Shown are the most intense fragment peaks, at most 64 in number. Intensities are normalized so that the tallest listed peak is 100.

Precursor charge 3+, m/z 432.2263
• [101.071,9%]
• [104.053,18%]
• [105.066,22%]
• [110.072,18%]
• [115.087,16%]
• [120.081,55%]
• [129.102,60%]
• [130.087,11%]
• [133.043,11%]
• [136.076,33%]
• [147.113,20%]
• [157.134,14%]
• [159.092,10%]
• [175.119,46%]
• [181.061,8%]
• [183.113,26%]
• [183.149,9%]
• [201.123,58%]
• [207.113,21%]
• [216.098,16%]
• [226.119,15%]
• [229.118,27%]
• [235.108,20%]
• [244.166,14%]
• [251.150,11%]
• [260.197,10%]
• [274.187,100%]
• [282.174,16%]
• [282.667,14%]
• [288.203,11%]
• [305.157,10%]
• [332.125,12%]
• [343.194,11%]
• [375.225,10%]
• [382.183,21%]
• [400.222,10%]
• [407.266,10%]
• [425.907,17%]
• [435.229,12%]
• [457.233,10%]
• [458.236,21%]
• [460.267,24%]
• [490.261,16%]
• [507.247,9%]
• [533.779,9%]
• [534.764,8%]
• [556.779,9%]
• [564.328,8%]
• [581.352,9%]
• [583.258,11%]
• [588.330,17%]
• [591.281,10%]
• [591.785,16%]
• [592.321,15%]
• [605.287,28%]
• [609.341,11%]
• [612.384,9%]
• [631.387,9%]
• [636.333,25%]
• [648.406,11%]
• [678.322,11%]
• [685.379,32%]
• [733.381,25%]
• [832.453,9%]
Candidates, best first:
#1 LDSFVKDTDVR (very high, 99%)
Elemental formula: C56H91N15O20; Calculated mass: 1293.6565 Da; Mass error: +0.5 ppm; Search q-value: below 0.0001; Taxon: Nematostella vectensis
Marked peaks: 274.187 y2, 201.123 a2, 120.081 Imm-F, 175.119 y1, 605.287 y5, 229.118 b2, 733.381 y6, 490.261 y4, 832.453 y7, 533.779 y9++

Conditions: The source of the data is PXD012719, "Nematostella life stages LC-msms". This sample is of Nematostella vectensis origin. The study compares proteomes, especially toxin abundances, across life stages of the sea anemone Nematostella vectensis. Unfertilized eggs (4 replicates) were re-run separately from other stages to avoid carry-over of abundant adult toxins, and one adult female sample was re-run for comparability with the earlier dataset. Protease for the digest: trypsin. Instrument: Q Exactive, HCD.